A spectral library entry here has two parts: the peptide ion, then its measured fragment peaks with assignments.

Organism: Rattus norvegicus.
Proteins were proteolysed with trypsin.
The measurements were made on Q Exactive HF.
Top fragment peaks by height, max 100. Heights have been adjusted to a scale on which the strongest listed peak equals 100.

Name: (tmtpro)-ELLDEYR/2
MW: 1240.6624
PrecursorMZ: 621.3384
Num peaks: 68
110.071 1
112.087 2 Imm-R-NH3
115.087 2
116.071 2
136.076 12 Imm-Y
158.092 7 y1-NH3
159.092 1
175.119 20 y1
206.092 2
229.118 1
230.170 4
233.180 2
245.077 2
305.214 2 cleaved tag
321.156 6 y2-NH3
338.182 35 y2
342.202 1 int(LLD)
358.160 1 int(LDE)
406.262 2 a1
432.187 2
434.257 8 b1
449.214 2 y3-H2O
450.198 1 y3-NH3
451.320 9
467.225 31 y3
519.346 1 a2
547.341 10 b2
564.404 4
565.224 2 y4-NH3
582.252 3 y4
632.429 1 a3
651.436 6
660.425 6 b3
678.310 1 y5-NH3
695.336 2 y5
743.365 3
750.505 1
775.452 25 b4
808.419 13 y6
842.431 1
876.499 4 a5
904.494 15 b5
937.460 2
994.482 2
1009.496 4
1012.506 3
1024.510 1
1025.496 1
1036.594 2
1039.567 1
1043.506 2
1060.534 2
1063.507 13
1067.519 17
1080.531 87
1084.544 100
1112.538 15
1123.628 3
1166.670 1
1171.567 2
1194.664 4
1241.669 70 p
1281.698 3
1338.719 2
1453.746 13
1555.795 2
1583.789 10
1705.734 1
How sure: 0.99

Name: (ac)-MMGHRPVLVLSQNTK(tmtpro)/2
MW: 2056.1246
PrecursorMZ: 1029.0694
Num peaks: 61
110.071 2 Imm-H
138.055 6
168.065 2
186.076 1
204.087 3
230.170 3
232.177 1
233.180 2
305.214 2 cleaved tag
368.193 1
388.288 1
451.320 5 y1
459.288 2
499.179 1 b4
548.373 3
552.368 3 y2
613.258 1
638.254 4 b5-NH3
655.280 5 b5
666.411 3 y3
794.469 1 y4
834.375 1 b7-NH3
881.501 4 y5
947.459 1 b8-NH3
964.486 1 b8
994.586 3 y6
1035.558 1 a9
1046.525 1 b9-NH3
1063.554 3 b9
1093.655 1 y7
1148.644 2 a10
1176.638 3 b10
1206.740 1 y8
1263.669 1 b11
1354.627 1
1363.734 2 a12
1391.728 2 b12
1402.859 5 y10
1477.779 1 a13
1505.771 3 b13
1558.960 1 y11
1562.800 1
1578.824 3 a14
1588.806 1 b14-H2O
1606.820 1 b14
1624.830 5
1752.919 2
1824.960 3
1827.969 3
1852.971 2
1878.972 5
1881.980 7
1884.085 1 y14
1895.994 27
1899.004 43
1925.996 4
2012.109 2
2022.087 1
2038.118 4
2039.103 9
2056.128 100
How sure: 0.99

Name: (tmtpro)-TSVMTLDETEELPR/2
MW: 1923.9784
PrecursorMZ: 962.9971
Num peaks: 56
138.055 2
204.087 1
230.170 2
233.180 2
255.145 2 y2-NH3
272.172 1 y2
305.215 2 cleaved tag
323.225 2
348.257 1
376.252 2
385.256 2 y3
406.262 2 b1
451.320 3
493.294 1 b2
514.299 2 y4
564.404 2
592.363 2 b3
723.403 2 b4
744.389 2 y6
778.536 1
824.450 2 b5
873.431 6 y7
910.005 1
923.580 2
937.533 1 b6
988.459 1 y8
1052.562 4 b7
1093.687 1
1101.543 1 y9
1181.605 2 b8
1202.589 2 y10
1206.770 2
1277.808 2
1333.632 4 y11
1357.772 3
1408.850 2
1433.694 1
1456.841 3
1465.870 3
1519.732 4 y13
1540.737 2 b11
1619.906 1
1620.778 1
1693.813 1
1746.825 2
1747.968 1
1750.840 2
1764.851 15
1767.860 23
1793.851 2
1880.961 2
1906.972 4
1924.983 100 p
2512.386 1
2727.499 4
2731.514 4
How sure: 0.99